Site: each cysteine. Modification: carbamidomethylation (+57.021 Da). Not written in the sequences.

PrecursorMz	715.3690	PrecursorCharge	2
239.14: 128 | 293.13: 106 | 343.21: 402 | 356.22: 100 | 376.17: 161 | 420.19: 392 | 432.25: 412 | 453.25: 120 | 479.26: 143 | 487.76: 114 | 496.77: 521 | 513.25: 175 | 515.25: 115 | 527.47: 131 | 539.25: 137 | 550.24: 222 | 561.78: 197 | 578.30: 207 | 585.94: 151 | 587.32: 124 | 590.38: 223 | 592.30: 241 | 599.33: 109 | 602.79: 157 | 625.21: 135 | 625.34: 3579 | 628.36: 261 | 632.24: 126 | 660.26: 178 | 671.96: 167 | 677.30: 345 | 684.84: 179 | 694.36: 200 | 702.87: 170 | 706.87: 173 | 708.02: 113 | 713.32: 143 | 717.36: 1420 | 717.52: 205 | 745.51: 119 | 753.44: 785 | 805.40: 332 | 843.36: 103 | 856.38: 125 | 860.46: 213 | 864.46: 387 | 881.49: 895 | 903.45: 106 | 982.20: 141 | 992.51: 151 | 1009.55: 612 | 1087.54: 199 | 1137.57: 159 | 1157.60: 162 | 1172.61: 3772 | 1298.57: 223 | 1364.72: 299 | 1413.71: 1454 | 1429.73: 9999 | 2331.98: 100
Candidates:
#1 AWYQQKPGQAPR 0.99
Mods: none
Intensity explained: 70%
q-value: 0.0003
Neutral mass: 1428.723 Da
Marked peaks: 343.21 = y3, 420.19 = int. YQQ, 453.25 = y4-H2O, 496.77 = y9-NH3++, 578.30 = y10-NH3++, 625.34 = y6, 677.30 = b5, 706.87 = prec-NH3++, 753.44 = y7, 805.40 = b6, 864.46 = y8-NH3, 881.49 = y8, 992.51 = y9-NH3, 1009.55 = y9, 1087.54 = b9, 1172.61 = y10, 1429.73 = prec

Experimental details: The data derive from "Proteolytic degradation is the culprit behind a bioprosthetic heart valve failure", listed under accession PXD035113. Sample source (organism): Homo sapiens. Protease: trypsin. Note that the instrument was maXis.